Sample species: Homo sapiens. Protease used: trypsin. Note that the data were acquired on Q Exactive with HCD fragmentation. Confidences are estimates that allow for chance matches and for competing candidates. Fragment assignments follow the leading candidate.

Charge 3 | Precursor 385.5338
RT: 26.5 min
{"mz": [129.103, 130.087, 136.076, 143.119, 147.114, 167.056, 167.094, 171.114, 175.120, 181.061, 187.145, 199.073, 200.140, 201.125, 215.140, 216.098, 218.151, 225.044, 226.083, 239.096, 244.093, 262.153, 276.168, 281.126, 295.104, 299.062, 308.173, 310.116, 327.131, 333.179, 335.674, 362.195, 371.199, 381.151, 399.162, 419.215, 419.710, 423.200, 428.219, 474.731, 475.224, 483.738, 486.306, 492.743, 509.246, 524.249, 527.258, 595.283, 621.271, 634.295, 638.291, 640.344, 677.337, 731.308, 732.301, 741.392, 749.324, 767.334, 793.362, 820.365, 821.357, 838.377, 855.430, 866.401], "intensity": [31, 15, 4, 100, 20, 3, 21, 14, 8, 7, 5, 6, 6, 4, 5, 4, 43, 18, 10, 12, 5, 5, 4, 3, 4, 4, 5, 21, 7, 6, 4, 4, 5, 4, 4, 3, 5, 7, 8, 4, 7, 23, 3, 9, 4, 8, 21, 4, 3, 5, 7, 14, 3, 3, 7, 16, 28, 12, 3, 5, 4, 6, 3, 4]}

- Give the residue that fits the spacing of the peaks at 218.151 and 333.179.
  For a gap of 115.028, the match is aspartate (D), with residue mass 115.027.

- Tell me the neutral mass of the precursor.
  1153.580 Da, found by subtracting 1.00728 from the m/z and multiplying the difference by 3.

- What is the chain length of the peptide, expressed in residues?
  Peptide length = 10 residues.

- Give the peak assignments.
  147.114 -> y1+ +K, 218.151 -> y2+ +A, 333.179 -> y3+ +D, 167.094 -> y3++, 527.258 -> y4+ +H(cam), 640.344 -> y5+ +L, 741.392 -> y6+ +T, 371.199 -> y6++, 855.430 -> y7+ +N, 428.219 -> y7++, 492.743 -> y8++ +E, 171.114 -> b2+ +GL, 129.103 -> y1-H2O+, 130.087 -> y1-NH3+, 200.140 -> y2-H2O+, 201.125 -> y2-NH3+, 509.246 -> y4-H2O+, 362.195 -> y6-H2O++, 419.215 -> y7-H2O++, 419.710 -> y7-NH3++, 483.738 -> y8-H2O++, 143.119 -> a2+, 187.145 -> internal TL-CO, 215.140 -> internal TL, 216.098 -> internal NT, 226.083 -> internal EN-H2O, 244.093 -> internal EN, 308.173 -> internal LH(cam), 310.116 -> internal H(cam)D, 381.151 -> internal H(cam)DA, 423.200 -> internal LH(cam)D, 524.249 -> internal TLH(cam)D

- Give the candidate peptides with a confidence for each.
  1. GLENTLH(cam)DAK (confidence 90%)

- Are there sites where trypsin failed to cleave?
  None were missed.

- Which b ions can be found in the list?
  b2.